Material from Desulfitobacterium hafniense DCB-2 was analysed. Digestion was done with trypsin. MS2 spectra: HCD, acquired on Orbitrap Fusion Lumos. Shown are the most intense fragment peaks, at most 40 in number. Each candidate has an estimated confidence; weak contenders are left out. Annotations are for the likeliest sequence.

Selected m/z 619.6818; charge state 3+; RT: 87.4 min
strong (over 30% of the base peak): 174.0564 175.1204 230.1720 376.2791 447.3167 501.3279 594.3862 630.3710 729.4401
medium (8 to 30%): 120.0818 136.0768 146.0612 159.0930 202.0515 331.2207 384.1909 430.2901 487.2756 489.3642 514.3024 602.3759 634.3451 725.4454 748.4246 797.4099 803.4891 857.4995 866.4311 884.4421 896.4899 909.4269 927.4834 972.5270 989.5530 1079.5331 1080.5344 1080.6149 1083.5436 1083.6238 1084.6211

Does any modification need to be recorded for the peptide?
Yes, list a TMT 6/10/11-plex tag on the N-terminus and a TMT 6/10/11-plex tag on K12.

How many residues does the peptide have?
A total of 12 residues.

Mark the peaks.
376.2791: y1; 489.3642: y2; 803.4891: y5; 487.2756: b2; 634.3451: b3; 797.4099: b4; 884.4421: b5; 729.4401: y4-NH3; 857.4995: y6-NH3; 866.4311: b5-H2O; 331.2207: a1; 120.0818: F immonium; 136.0768: Y immonium; 230.1720: cleaved tag

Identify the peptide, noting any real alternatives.
[+229.1629]-EQFYSVAGEQLK[+229.1629]
Probability correct: 99%
Also possible: none close

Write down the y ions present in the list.
y1, y2 and y5.

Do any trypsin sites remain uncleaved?
Zero.